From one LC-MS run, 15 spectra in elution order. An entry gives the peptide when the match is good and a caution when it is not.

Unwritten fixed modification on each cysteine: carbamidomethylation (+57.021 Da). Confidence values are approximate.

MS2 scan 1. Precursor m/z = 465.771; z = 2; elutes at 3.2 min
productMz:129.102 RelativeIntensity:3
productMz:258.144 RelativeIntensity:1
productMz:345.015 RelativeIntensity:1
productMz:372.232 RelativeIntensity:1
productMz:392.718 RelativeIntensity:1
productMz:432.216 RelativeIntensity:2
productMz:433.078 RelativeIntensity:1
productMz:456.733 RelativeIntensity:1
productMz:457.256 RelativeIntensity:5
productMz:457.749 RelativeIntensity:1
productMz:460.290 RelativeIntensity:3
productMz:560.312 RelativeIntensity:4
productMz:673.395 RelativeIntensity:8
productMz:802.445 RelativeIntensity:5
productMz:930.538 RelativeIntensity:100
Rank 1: KEIKQER
P(correct): 95%
Peak identities:
432.22 y3
560.31 y4
673.40 y5
802.45 y6
258.14 b2
392.72 y6-18(2+)
457.26 precursor-17(2+)
930.54 precursor

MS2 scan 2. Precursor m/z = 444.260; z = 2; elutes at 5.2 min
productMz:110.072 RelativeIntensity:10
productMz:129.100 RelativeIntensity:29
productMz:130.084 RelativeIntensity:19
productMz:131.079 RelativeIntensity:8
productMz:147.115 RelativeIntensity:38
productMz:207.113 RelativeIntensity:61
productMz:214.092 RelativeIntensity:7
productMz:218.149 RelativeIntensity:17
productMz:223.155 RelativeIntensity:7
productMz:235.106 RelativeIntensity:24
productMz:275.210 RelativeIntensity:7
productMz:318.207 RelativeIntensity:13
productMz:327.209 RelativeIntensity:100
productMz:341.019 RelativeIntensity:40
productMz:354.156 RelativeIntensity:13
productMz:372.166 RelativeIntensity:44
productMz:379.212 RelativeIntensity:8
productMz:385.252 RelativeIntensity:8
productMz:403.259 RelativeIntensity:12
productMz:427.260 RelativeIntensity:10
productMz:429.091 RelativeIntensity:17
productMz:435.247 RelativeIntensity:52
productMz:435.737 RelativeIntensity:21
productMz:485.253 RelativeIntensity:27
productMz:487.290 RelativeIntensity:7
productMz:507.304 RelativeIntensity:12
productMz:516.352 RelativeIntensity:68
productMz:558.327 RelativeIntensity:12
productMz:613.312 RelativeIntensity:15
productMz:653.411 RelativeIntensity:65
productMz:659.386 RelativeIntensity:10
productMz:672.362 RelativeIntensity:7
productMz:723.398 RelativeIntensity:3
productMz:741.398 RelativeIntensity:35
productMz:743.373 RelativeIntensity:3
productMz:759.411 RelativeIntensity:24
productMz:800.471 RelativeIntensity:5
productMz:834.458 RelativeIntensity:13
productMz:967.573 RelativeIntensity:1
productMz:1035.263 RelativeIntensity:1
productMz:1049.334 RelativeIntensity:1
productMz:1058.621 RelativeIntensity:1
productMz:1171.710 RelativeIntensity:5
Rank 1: SFHIQKK
P(correct): 95%
Peak identities:
147.12 y1
275.21 y2
403.26 y3
516.35 y4
653.41 y5
327.21 y5(2+)
800.47 y6
235.11 b2
372.17 b3
485.25 b4
613.31 b5
741.40 b6
130.08 y1-17
354.16 b3-18
723.40 b6-18
207.11 a2
435.25 precursor-18(2+)
435.74 precursor-17(2+)
379.21 internal HIQ
507.30 internal HIQK
110.07 Imm-H

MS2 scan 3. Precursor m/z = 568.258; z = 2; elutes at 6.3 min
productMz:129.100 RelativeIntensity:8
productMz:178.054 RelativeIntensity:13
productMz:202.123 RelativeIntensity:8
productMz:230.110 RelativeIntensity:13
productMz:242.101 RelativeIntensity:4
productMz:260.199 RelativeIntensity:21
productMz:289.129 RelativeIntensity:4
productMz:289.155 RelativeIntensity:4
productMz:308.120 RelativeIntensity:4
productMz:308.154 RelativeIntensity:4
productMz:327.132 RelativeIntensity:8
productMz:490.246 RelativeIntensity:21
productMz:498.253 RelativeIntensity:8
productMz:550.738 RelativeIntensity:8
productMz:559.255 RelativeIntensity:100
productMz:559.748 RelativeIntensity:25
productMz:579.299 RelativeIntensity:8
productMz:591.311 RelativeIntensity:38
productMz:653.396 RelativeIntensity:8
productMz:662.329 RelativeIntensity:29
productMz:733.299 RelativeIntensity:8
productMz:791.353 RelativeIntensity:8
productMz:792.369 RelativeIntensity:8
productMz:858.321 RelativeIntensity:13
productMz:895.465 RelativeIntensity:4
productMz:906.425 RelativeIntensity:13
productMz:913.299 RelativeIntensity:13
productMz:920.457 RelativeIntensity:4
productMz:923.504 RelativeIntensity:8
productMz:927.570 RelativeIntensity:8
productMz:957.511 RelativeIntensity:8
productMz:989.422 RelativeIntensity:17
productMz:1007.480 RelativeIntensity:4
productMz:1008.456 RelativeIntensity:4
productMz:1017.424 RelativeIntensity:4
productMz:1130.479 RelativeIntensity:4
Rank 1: QTDEATDDLK
P(correct): 55%
Peak identities:
260.20 y2
490.25 y4
662.33 y6
230.11 b2
989.42 b9
129.10 y1-18
327.13 b3-18
858.32 b8-18
559.26 precursor-18(2+)
559.75 precursor-17(2+)

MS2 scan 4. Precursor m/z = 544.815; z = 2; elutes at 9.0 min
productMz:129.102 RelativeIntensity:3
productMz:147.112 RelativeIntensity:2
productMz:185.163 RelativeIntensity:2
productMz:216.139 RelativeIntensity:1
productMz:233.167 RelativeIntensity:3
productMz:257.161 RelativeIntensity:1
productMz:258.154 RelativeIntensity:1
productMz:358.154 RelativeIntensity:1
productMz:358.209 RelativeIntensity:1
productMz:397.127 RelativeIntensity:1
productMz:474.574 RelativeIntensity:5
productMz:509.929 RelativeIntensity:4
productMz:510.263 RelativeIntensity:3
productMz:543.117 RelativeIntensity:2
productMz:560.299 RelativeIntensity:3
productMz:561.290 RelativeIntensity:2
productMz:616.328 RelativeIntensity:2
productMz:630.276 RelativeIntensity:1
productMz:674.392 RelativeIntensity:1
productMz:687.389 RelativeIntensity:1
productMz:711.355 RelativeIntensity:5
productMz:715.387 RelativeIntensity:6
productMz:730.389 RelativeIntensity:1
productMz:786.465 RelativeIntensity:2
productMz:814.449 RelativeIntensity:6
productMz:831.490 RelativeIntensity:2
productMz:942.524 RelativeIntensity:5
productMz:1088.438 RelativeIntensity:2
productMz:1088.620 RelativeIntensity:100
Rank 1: TRPNFVVQK
P(correct): 85%
Peak identities:
147.11 y1
258.15 b2
616.33 b5
715.39 b6
814.45 b7
942.52 b8
129.10 y1-18
257.16 y2-18
687.39 a6
1088.62 precursor

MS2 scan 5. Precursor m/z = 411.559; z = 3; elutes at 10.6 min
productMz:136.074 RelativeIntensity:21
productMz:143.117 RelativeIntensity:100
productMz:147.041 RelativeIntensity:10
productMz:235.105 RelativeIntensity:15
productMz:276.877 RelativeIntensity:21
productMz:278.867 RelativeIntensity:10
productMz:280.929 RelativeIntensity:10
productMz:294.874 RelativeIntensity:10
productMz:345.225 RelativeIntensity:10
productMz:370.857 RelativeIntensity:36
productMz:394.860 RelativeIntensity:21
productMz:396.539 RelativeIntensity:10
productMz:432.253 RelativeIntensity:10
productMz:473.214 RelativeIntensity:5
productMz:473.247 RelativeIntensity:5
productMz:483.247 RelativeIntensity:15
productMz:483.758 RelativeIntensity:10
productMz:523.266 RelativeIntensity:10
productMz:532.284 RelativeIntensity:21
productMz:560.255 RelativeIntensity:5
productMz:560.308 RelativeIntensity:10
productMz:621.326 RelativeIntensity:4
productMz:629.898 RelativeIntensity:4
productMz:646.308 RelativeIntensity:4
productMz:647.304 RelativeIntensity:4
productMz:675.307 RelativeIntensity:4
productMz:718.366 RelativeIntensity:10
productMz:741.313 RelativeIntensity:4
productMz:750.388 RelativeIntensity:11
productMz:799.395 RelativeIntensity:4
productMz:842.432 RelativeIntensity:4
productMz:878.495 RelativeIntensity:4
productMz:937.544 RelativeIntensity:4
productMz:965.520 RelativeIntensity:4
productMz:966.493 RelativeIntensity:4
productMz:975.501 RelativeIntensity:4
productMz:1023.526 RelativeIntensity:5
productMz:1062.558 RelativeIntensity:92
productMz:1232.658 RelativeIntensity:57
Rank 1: no peptide assigned

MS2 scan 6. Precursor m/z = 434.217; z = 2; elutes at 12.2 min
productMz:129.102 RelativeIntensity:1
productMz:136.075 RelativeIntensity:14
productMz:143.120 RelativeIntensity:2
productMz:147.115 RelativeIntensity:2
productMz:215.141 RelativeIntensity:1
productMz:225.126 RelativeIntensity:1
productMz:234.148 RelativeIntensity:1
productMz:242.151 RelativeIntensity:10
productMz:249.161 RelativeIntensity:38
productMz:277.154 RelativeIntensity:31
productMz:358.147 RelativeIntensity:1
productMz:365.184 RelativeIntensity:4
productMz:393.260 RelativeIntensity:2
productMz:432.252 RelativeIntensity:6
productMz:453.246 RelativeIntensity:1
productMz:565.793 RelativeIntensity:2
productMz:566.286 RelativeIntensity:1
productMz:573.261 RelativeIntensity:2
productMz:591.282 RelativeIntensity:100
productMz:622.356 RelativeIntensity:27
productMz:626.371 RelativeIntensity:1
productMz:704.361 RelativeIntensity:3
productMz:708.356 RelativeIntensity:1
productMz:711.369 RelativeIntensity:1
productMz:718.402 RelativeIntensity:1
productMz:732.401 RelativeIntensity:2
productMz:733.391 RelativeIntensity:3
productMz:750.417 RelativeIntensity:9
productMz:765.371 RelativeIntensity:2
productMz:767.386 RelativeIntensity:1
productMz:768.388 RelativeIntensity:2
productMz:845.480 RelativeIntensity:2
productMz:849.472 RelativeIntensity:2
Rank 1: YLPEMSK
P(correct): 75%
Peak identities:
147.12 y1
234.15 y2
365.18 y3
591.28 y5
704.36 y6
277.15 b2
129.10 y1-18
573.26 y5-18
249.16 a2
136.08 Imm-Y

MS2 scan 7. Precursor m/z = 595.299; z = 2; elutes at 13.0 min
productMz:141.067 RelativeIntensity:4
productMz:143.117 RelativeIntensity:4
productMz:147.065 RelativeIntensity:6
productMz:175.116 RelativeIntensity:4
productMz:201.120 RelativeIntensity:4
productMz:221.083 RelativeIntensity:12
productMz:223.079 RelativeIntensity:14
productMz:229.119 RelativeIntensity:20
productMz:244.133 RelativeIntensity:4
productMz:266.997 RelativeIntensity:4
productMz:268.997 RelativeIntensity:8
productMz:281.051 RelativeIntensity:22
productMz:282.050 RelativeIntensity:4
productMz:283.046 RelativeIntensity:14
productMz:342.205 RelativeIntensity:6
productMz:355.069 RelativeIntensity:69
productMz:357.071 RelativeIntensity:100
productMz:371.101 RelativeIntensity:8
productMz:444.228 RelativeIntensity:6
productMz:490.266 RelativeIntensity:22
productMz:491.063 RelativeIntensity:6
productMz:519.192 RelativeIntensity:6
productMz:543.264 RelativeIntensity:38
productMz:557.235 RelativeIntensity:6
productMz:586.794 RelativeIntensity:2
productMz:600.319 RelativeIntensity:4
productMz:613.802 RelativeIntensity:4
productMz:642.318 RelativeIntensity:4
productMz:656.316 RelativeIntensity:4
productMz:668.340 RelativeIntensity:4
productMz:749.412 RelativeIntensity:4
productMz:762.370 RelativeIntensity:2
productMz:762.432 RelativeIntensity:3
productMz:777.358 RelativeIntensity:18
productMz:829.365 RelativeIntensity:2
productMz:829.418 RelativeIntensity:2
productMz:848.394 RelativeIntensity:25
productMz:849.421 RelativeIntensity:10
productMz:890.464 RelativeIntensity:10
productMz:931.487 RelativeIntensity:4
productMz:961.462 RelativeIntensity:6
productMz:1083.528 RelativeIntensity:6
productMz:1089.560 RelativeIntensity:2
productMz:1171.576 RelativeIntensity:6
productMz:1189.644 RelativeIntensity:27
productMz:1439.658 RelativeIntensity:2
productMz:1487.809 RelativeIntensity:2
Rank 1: DLIACAPTGSGK
P(correct): 50%
Peak identities:
777.36 y8
848.39 y9
229.12 b2
342.21 b3
586.79 precursor-17(2+)

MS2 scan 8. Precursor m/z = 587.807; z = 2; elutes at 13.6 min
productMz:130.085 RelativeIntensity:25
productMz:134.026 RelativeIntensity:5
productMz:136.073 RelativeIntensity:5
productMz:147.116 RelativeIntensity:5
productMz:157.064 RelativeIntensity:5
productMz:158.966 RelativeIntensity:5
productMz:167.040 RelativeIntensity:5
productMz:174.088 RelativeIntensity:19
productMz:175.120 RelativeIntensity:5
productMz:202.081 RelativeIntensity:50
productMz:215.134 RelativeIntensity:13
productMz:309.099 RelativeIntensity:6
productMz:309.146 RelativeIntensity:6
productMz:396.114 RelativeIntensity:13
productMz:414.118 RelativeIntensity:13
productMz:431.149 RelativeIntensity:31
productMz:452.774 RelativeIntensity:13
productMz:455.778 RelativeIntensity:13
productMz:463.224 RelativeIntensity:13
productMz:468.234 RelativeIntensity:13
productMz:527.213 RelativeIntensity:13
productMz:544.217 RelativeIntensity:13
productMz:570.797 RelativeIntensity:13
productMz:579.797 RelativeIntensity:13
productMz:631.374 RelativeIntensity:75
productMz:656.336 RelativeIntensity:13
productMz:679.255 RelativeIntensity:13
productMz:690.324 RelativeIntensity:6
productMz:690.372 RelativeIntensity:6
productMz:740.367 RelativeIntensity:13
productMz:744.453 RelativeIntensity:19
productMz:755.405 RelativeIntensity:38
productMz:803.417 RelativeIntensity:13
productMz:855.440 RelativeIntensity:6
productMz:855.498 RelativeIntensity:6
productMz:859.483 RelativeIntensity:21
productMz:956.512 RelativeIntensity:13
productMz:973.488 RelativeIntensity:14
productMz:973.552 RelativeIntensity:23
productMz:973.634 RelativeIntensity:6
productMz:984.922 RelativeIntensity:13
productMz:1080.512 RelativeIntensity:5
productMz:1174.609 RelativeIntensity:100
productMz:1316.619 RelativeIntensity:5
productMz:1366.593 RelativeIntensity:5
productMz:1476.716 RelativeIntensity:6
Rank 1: SNNDISNALVK
P(correct): 90%
Peak identities:
631.37 y6
744.45 y7
859.48 y8
202.08 b2
431.15 b4
130.09 y1-17
414.12 b4-17
174.09 a2

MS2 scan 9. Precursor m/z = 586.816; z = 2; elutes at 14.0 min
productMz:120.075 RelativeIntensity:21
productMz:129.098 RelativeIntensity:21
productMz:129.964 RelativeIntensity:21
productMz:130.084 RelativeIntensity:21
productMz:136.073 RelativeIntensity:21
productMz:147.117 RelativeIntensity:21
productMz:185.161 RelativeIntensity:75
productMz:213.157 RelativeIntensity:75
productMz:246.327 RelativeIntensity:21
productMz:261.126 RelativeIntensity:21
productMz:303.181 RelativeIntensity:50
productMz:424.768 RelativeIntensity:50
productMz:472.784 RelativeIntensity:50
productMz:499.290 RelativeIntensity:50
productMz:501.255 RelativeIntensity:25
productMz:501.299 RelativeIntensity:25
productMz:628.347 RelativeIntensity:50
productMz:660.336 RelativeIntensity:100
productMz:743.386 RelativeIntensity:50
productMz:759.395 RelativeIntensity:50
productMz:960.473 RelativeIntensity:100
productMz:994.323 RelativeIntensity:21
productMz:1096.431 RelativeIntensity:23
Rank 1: VINSVEDLQR
P(correct): 75%
Peak identities:
303.18 y2
660.34 y5
759.40 y6
960.47 y8
213.16 b2
185.16 a2

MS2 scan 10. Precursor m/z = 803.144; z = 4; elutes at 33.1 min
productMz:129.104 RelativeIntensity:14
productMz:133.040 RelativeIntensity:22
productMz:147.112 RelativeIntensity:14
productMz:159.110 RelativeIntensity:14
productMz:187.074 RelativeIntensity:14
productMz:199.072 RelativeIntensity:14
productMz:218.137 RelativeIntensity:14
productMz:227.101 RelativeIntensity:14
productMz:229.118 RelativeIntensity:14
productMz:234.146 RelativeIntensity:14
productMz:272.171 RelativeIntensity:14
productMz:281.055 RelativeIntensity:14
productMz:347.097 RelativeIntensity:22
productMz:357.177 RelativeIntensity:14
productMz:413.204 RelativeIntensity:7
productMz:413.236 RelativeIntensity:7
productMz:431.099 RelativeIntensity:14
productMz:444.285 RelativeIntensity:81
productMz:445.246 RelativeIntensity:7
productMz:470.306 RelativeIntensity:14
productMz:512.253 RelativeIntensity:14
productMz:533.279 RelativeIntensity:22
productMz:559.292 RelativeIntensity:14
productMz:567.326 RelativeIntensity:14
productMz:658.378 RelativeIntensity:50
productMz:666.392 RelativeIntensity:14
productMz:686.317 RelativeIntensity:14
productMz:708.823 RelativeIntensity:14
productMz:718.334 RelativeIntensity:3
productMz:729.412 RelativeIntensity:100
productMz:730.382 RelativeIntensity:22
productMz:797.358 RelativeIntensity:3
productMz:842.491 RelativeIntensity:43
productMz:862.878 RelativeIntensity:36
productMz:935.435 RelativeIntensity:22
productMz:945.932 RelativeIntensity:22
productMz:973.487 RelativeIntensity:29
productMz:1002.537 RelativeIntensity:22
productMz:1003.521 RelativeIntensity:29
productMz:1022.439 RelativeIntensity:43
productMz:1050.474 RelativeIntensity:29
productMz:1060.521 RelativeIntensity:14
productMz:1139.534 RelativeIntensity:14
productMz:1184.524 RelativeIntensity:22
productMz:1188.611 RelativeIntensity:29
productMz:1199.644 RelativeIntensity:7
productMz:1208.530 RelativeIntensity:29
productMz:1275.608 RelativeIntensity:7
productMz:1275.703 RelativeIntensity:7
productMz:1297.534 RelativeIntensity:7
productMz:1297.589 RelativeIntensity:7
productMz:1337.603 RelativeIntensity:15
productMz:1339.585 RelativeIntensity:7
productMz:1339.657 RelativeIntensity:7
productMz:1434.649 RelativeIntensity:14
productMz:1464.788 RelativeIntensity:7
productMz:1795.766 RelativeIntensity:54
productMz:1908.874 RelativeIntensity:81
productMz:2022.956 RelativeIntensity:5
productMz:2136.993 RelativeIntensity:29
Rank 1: unknown

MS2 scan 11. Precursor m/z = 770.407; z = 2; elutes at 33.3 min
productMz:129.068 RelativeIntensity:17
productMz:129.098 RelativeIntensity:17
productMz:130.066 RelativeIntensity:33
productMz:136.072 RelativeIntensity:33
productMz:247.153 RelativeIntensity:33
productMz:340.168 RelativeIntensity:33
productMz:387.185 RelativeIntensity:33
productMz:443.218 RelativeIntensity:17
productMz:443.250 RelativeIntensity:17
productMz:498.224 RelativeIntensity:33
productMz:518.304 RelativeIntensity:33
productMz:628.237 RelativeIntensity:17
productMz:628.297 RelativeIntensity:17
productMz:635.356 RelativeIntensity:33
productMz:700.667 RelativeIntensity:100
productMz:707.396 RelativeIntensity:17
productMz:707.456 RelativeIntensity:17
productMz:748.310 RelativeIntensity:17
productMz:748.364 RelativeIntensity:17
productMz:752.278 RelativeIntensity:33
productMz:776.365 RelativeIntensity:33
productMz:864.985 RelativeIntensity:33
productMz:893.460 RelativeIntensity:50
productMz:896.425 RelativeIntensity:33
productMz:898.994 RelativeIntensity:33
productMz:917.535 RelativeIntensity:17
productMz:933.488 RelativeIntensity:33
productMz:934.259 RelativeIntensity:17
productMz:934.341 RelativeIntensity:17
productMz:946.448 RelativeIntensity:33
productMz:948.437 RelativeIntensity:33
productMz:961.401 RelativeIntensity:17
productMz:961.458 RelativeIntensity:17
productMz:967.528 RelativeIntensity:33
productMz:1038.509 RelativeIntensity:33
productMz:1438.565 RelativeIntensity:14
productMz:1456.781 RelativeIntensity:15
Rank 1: SEGILFGESVNIFK
P(correct): 60%
Peak identities:
707.40 y6
893.46 y8
387.19 b4

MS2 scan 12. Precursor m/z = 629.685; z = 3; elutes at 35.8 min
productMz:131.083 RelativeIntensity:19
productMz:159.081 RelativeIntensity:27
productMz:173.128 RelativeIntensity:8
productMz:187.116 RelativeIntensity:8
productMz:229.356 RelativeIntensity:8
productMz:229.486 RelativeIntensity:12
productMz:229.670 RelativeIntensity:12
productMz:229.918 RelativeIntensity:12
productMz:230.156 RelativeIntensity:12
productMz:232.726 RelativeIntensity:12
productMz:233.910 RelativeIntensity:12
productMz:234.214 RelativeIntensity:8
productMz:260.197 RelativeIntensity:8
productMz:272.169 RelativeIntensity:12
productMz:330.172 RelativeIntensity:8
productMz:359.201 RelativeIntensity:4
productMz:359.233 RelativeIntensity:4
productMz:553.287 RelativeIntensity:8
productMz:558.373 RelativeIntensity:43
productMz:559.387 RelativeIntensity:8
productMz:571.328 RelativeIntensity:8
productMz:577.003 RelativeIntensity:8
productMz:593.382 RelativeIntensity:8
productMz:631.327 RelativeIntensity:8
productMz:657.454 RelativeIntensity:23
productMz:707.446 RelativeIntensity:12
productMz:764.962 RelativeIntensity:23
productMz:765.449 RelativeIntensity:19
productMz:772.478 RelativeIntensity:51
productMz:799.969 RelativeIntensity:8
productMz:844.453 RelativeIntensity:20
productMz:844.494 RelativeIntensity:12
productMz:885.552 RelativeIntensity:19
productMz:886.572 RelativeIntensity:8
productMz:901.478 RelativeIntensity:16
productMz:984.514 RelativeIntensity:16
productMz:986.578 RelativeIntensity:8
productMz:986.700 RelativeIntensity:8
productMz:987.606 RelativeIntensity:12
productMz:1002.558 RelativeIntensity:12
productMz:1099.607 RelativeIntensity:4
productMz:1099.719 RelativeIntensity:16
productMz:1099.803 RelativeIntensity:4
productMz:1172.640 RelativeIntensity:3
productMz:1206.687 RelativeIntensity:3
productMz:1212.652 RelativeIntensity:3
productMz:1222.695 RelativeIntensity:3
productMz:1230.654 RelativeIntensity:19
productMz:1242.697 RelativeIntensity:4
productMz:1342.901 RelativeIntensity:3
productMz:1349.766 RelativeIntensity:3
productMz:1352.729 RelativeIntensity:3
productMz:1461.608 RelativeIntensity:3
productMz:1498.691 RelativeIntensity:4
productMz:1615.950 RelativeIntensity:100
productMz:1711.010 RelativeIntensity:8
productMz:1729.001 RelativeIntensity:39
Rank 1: SALSDADKITLDVANLIK
P(correct): 60%
Peak identities:
260.20 y2
558.37 y5
772.48 y7
885.55 y8
986.58 y9
1729.00 y16
577.00 y16(3+)
159.08 b2
272.17 b3
359.20 b4
901.48 b9
1230.65 b12
1711.01 y16-18
984.51 b10-18
131.08 a2

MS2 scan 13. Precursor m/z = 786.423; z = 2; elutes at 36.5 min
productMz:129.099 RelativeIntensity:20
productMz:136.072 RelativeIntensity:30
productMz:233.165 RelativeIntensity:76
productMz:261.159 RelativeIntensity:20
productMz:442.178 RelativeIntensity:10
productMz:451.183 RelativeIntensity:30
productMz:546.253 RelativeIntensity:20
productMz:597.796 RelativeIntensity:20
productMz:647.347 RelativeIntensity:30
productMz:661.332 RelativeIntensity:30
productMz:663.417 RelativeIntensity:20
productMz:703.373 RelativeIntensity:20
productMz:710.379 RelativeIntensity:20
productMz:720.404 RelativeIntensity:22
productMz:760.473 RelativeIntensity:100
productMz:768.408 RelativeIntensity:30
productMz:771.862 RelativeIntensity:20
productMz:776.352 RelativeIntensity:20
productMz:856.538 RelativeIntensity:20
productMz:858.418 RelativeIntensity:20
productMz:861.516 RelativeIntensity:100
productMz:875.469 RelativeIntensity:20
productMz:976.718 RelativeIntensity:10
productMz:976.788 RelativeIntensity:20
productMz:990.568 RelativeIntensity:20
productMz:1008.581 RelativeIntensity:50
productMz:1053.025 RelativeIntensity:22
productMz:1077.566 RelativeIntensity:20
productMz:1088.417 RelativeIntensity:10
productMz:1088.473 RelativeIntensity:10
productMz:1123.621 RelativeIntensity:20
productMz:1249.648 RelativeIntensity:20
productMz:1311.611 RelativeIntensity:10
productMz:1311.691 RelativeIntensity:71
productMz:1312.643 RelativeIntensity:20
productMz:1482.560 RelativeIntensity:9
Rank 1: IFSTDFTPLVYLR
P(correct): 90%
Peak identities:
663.42 y5
760.47 y6
861.52 y7
1008.58 y8
1123.62 y9
1311.69 y11
261.16 b2
990.57 y8-18
647.35 y11-18(2+)
546.25 b5-18
233.17 a2
451.18 internal FSTD

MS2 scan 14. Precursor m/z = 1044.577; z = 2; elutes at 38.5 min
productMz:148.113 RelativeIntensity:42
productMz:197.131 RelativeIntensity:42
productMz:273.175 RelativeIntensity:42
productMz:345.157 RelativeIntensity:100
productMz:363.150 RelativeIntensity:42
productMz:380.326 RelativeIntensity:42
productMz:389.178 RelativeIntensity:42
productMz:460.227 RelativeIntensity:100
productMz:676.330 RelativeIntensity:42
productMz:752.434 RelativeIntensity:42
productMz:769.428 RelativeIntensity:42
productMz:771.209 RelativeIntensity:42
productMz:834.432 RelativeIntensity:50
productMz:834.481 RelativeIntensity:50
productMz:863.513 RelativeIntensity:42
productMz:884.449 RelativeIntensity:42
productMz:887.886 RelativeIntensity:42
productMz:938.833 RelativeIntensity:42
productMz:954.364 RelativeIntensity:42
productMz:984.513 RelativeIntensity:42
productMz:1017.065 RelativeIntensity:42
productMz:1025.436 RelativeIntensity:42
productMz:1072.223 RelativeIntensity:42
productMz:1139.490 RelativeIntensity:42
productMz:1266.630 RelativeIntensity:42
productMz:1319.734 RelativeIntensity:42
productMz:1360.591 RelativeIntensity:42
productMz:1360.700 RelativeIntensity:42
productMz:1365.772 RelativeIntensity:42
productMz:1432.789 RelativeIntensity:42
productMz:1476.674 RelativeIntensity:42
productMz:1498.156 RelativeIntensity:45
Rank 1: FSQPVPIPSYLVAVASGDIK
P(correct): 35%
Peak identities:
1319.73 y13
1432.79 y14
460.23 b4
769.43 b7
345.16 b3-18

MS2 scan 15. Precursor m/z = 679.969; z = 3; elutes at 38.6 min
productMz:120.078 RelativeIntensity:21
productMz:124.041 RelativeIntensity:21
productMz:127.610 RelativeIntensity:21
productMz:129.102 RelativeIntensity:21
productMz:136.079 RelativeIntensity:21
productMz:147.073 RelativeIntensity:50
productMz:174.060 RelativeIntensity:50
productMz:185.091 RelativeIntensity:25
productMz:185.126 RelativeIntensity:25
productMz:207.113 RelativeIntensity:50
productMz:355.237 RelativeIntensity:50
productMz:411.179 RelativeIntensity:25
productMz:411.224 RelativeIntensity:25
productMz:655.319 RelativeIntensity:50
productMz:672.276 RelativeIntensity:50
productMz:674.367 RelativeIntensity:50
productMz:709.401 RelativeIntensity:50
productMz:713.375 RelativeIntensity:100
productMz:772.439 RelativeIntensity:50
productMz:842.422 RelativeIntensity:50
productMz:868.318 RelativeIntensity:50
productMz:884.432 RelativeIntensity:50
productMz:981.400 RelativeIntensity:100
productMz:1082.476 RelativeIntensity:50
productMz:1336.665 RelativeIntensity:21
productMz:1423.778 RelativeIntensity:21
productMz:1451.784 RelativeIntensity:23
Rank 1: no peptide assigned

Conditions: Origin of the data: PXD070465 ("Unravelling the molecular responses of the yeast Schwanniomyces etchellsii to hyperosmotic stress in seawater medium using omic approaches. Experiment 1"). Sample conditions: organism: Schwanniomyces etchellsii; strain: CECT 11406; material: yeast cells. The protease used was trypsin. Instrument: TripleTOF 6600+.